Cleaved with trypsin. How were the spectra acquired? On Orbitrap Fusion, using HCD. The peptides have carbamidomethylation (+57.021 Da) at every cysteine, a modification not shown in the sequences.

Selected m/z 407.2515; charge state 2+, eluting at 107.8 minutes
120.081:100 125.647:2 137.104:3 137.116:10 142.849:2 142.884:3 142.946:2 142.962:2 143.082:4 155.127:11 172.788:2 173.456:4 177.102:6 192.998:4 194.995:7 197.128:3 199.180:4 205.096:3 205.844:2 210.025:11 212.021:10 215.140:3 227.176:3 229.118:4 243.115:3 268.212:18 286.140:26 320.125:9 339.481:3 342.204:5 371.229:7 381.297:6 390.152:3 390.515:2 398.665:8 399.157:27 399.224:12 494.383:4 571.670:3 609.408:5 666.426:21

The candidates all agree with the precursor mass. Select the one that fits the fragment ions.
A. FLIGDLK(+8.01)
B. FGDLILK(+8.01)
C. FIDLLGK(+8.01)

The answer is FGDLILK(+8.01), option B.

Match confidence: confident, 99%
Explained peaks: 120.081: immonium F | 137.116: y1-H2O | 155.127: y1 | 177.102: a2 | 199.180: int. LI-CO | 205.096: b2 | 227.176: int. LI | 229.118: int. DL | 268.212: y2 | 286.140: int. GDL | 320.125: b3 | 342.204: int. DLI | 381.297: y3 | 399.224: int. GDLI | 494.383: y4 | 609.408: y5 | 666.426: y6